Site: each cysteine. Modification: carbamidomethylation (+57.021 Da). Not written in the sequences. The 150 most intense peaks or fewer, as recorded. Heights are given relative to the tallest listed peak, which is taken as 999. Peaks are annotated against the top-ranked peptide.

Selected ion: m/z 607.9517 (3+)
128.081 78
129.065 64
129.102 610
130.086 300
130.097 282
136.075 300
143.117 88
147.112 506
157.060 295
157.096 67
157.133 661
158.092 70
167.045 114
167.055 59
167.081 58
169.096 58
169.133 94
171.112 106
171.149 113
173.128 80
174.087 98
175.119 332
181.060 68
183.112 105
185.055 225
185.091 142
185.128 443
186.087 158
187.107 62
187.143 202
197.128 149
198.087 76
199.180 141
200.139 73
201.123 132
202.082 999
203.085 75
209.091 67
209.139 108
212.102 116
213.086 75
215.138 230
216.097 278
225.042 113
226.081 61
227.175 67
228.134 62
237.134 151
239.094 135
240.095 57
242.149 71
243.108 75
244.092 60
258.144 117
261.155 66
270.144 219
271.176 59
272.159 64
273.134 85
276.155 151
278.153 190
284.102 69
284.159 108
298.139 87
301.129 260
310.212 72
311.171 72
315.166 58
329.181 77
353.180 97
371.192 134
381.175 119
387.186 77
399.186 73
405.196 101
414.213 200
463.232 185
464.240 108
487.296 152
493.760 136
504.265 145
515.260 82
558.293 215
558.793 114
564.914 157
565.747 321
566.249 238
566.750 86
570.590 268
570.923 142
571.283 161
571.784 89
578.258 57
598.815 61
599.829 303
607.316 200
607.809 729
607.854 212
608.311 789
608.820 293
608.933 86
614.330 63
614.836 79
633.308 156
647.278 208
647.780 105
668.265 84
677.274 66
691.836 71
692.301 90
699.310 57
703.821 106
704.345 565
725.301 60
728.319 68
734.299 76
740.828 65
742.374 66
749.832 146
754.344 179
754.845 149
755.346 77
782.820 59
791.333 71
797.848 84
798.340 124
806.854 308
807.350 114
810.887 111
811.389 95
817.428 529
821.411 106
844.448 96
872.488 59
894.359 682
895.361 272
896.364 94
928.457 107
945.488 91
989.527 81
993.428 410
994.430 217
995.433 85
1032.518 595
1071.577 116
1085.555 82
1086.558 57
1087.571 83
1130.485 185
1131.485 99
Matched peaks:
m/z 147.112: y1 +K
m/z 278.153: y2 +M
m/z 463.232: y4 +GQ
m/z 578.258: y5 +D
m/z 692.301: y6 +N
m/z 894.359: y8 +SD
m/z 993.428: y9 +V
m/z 1130.485: y10 +H
m/z 565.747: y10^2
m/z 647.278: y11^2 +Y
m/z 703.821: y12^2 +L
m/z 754.344: y13^2 +T
m/z 810.887: y14^2 +L
m/z 202.082: b2 +SN
m/z 315.166: b3 +L
m/z 129.102: y1-18
m/z 130.086: y1-17
m/z 185.055: b2-17
m/z 298.139: b3-17
m/z 399.186: b4-17
m/z 174.087: a2
m/z 311.171: internal NLT-18
m/z 329.181: internal NLT
m/z 414.213: internal LYH
m/z 515.260: internal TLYH
m/z 136.075: Y immonium
m/z 203.085: b2 M+1
m/z 464.240: y4 M+1
m/z 566.249: y10^2 M+1
m/z 566.750: y10^2 M+2
m/z 647.780: y11^2 M+1
m/z 754.845: y13^2 M+1
m/z 755.346: y13^2 M+2
m/z 811.389: y14^2 M+1
m/z 895.361: y8 M+1
m/z 896.364: y8 M+2
m/z 994.430: y9 M+1
m/z 995.433: y9 M+2
m/z 1131.485: y10 M+1
Possible peptides: {"SNLTLYHVSDNDGQMK": 0.99}
Modified residues: none
Molecular formula: C76H120N22O28S
Monoisotopic mass: 1820.8363 Da
Precursor mass error: -1.7 ppm
Intensity explained: 33%
Bond coverage: 12 of 15
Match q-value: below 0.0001
Species: Sparus aurata
Neutral mass: 1820.833 Da
Stretches of unproven order: S1-N2, S9-D10, G13-Q14

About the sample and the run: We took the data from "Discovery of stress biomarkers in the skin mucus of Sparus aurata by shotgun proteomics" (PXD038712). The sample was prepared from Sparus aurata. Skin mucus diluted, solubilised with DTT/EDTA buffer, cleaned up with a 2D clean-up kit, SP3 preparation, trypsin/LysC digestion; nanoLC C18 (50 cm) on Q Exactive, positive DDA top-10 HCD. Sample details: material: skin mucus; treatment: hypoxia. The proteins had been digested by trypsin. The experiment used Q Exactive as its mass spectrometer.